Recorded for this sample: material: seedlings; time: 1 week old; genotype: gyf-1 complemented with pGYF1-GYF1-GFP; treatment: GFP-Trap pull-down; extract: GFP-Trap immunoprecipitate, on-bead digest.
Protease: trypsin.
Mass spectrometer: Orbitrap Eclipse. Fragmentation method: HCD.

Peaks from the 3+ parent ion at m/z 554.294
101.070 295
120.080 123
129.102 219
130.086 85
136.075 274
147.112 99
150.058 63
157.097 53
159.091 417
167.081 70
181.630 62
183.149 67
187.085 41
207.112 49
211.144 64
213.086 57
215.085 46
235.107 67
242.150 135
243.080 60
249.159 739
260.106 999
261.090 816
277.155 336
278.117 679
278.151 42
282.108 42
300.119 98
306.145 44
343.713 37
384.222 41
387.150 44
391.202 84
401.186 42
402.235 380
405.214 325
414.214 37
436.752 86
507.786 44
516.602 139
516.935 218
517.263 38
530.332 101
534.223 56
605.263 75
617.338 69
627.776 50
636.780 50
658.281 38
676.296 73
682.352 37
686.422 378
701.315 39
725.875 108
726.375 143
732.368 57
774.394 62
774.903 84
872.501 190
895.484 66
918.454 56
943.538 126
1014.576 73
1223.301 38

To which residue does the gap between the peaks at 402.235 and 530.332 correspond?
The peaks are 128.097 apart, matching lysine (K) with residue mass 128.095.

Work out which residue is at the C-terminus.
Lysine, i.e. K.

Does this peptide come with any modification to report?
No reportable modification.

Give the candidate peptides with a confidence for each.
LPSDSFAAWGVKPGTK (confidence 0.99)

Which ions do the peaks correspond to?
120.08 immonium F | 129.10 y1-H2O | 130.09 y1-NH3 | 147.11 y1 | 159.09 immonium W | 183.15 a2 | 211.14 b2 | 282.11 PSD-H2O internal | 300.12 PSD internal | 306.15 SFA internal | 343.71 y7++ | 384.22 y4-H2O | 387.15 PSDS internal | 402.24 y4 | 414.21 AWGV internal | 436.75 y8++ | 507.79 y10++ | 516.60 y15+++ | 516.94 y15+++ 13C | 530.33 y5 | 534.22 PSDSF internal | 682.35 y13++ | 686.42 y7 | 725.88 y14++ | 726.38 y14++ 13C | 774.39 y15++ | 774.90 y15++ 13C | 872.50 y8 | 943.54 y9 | 1014.58 y10